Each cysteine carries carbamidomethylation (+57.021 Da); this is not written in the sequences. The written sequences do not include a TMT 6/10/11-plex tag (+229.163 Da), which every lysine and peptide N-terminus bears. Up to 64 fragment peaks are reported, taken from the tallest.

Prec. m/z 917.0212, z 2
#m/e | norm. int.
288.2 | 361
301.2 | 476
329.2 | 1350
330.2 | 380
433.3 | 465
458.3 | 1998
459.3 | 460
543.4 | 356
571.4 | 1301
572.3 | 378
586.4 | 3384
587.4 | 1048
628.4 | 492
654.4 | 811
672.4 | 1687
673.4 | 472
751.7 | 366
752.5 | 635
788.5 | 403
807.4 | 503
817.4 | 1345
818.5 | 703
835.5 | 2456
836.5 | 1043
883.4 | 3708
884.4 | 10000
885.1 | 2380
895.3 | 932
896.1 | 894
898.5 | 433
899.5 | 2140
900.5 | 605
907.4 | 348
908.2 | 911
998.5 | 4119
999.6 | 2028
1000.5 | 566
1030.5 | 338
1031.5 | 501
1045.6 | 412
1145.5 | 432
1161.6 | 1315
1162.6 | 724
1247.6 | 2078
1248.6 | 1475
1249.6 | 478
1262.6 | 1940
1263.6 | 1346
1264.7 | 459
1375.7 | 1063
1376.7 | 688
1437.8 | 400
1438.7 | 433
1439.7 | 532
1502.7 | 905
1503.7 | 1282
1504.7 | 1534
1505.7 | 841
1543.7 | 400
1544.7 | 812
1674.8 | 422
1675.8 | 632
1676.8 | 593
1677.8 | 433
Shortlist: {"VEITYPLSDIQAVR": "99%"}
Modified residues: only the fixed ones
Elemental formula: C80[13C]4H138N19[15N]O25
Theoretical neutral mass: 1832.0247 Da
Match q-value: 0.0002
Precursor neutral mass: 1832.028 Da
Order taken from the database: P6-L7, S8-D9, I10-R14
Annotated peaks: y5 586.4, y7 +SD 788.5, y9 +PL 998.5, y10 +Y 1161.6, y11 +T 1262.6, y12 +I 1375.7, y13 +E 1504.7, b1 +V 329.2, b2 +E 458.3, b3 +I 571.4, b4 +T 672.4, b5 +Y 835.5, b7 +PL 1045.6, b9 +SD 1247.6, b4-18 654.4, b5-18 817.4, a1 301.2, a3 543.4, a5 807.4, prec-18^2 908.2, b2+i 459.3, b3+i 572.3, y5+i 587.4, b4+i 673.4, b5-18+i 818.5, b5+i 836.5, y9+i 999.6, y10+i 1162.6, b9+i 1248.6, y11+i 1263.6, y12+i 1376.7, y13+i 1505.7

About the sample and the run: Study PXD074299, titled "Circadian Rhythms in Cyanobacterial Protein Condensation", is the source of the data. Taxonomy: Synechococcus elongatus PCC 7942 = FACHB-805. Experimental condition: strain: PCC 7942; time: dawn; extract: soluble supernatant fraction. Proteins were proteolysed with trypsin. MS2 spectra: CID, acquired on Orbitrap Fusion Lumos. Low-resolution MS/MS; allow 0.5 m/z on fragment masses.